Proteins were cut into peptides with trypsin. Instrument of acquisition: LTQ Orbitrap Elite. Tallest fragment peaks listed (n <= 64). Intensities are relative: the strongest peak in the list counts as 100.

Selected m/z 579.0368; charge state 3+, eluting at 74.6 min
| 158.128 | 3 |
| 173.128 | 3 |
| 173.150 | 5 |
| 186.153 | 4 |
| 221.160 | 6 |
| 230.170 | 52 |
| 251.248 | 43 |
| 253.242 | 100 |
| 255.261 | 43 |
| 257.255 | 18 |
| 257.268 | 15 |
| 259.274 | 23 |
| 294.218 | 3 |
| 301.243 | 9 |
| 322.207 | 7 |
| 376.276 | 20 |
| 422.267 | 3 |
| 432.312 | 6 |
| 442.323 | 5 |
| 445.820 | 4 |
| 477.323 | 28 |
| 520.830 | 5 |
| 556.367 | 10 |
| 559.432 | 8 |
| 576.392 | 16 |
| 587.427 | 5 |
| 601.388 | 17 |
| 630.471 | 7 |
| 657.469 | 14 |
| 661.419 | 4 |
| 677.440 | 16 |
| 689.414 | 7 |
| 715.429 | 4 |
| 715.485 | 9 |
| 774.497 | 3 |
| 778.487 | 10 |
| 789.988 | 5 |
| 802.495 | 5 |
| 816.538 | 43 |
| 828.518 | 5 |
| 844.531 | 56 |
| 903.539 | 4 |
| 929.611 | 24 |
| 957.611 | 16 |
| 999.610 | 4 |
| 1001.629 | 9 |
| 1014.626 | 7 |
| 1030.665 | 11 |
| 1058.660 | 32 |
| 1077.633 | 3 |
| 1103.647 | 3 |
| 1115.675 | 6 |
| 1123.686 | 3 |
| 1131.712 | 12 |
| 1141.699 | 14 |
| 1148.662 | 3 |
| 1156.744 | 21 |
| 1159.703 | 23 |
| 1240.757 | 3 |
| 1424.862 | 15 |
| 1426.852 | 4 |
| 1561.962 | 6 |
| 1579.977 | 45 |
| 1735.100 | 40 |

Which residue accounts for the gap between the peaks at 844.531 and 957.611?
Subtraction gives 113.080, which matches the residue mass of leucine or isoleucine (L/I) (113.084).

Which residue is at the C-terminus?
Lysine (K).

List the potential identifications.
* [TMT6plex]-K[TMT6plex]AGELTTVTK[TMT6plex], probability 0.99

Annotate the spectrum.
| m/z | ion |
|---|---|
| 230.17 | intact tag |
| 294.22 | b1²⁺ |
| 376.28 | y1 |
| 477.32 | y2 |
| 520.83 | b6-H2O²⁺ |
| 559.43 | a1 |
| 576.39 | y3 |
| 587.43 | b1 |
| 630.47 | a2 |
| 677.44 | y4 |
| 715.49 | b3 |
| 778.49 | y5 |
| 816.54 | a4 |
| 844.53 | b4 |
| 957.61 | b5 |
| 1030.67 | a6 |
| 1058.66 | b6 |
| 1077.63 | y8 |
| 1131.71 | a7 |
| 1141.70 | b7-H2O |
| 1148.66 | y9 |
| 1159.70 | b7 |
| 1240.76 | b8-H2O |
| 1735.10 | p |

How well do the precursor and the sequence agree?
The expected m/z is 579.0359, making the error +1.5 ppm.